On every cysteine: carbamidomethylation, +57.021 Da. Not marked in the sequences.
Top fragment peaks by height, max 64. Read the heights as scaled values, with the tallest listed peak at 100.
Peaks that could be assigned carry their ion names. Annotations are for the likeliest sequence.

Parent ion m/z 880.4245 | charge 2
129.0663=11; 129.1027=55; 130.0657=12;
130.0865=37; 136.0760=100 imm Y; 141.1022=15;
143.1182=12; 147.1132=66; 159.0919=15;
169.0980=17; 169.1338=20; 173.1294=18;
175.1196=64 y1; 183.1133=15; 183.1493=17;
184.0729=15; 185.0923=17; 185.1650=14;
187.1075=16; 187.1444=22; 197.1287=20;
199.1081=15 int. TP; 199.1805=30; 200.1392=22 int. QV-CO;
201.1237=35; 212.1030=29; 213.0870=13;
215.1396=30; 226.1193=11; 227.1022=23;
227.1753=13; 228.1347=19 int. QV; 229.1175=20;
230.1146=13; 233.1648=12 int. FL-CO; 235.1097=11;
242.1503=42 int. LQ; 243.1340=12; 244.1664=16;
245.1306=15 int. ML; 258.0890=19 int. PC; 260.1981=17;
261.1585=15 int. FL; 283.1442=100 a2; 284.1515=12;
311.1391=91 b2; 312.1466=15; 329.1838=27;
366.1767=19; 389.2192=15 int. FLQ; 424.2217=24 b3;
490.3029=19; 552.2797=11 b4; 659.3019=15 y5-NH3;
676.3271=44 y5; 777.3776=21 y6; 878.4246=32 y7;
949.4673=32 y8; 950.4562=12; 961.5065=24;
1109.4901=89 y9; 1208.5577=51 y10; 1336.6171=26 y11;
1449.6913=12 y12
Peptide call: YFLQVCATTPCMLR [0.99]
Modified residues: only the fixed ones | Monoisotopic mass: 1758.8256 Da | Share of listed intensity explained: 52% | Cleavages seen: 9 of 13 | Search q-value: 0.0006 | Protein: Probable NADH dehydrogenase [ubiquinone] flavoprotein 2, mitochondrial (nduv-2, Q20719) | Position in protein: 119-132 | Species: Caenorhabditis elegans

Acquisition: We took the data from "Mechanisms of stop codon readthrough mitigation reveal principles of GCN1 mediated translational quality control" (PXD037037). Species in the dataset: Caenorhabditis elegans and Homo sapiens. Enzymatic digestion was performed using trypsin. Measured on Q Exactive HF (HCD).